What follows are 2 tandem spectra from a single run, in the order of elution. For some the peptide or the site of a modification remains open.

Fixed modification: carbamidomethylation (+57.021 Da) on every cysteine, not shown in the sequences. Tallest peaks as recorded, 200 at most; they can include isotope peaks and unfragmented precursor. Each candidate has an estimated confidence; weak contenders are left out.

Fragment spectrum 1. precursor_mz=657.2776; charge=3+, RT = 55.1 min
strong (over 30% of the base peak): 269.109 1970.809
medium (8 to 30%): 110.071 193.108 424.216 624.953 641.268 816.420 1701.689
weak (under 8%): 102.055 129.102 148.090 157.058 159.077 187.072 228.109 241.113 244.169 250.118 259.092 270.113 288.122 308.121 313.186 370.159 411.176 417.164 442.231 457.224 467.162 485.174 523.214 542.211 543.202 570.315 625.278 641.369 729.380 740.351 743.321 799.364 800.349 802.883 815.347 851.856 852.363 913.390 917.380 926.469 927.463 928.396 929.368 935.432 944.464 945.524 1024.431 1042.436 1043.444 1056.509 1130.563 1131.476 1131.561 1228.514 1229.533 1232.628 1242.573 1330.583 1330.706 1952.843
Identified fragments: 102.055 Imm-E, 110.071 Imm-H, 129.102 y1-H2O, 241.113 a2, 244.169 y2, 269.109 b2, 270.113 b2 iso1, 313.186 y3-H2O, 370.159 b3, 417.164 TGEE internal, 442.231 y4-H2O, 467.162 b4-H2O, 485.174 b4, 542.211 b5, 570.315 y5-H2O, 641.268 b6, 641.369 y6-H2O, 729.380 y7-NH3, 743.321 y14++, 913.390 y8, 928.396 b9, 944.464 y9-H3PO4, 1024.431 y9-H2O, 1042.436 y9, 1228.514 y11, 1701.689 y16
Top candidate: HMTN[Deamidated]GVTGEES[Phospho]SAKESPK
Est. probability: 70%
Also possible: -

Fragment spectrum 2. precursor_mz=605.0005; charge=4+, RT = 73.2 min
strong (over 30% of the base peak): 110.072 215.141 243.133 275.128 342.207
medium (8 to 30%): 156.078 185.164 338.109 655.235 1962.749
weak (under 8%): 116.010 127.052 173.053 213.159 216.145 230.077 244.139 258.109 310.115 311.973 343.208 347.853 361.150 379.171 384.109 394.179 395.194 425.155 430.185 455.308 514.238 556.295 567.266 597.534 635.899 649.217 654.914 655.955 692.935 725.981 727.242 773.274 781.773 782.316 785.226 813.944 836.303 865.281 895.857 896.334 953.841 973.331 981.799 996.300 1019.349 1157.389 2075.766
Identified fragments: 110.072 Imm-H, 156.078 y1, 185.164 VI-CO internal, 213.159 VI internal, 215.141 a2, 216.145 a2 iso1, 230.077 GN[Deamidated]G internal, 243.133 b2, 244.139 b2 iso1, 275.128 y2-H2O, 310.115 DGH internal, 342.207 b3, 343.208 b3 iso1, 567.266 y4, 635.899 y17+++, 654.914 y18+++, 781.773 y13++, 973.331 y18-NH3++, 2075.766 y19
Top candidate: LEVIGN[Deamidated]GGNPDGHDDEDDHHHH
Est. probability: 25%
Also possible: LEVIGNGGN[Deamidated]PDGHDDEDDHHHH (20%)

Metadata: Recorded for this sample: organism: Hordeum vulgare; material: seed embryo; extract: phosphopeptide enrichment (HAMMOC). Enzymatic digestion was performed using trypsin. Instrument = TripleTOF 5600.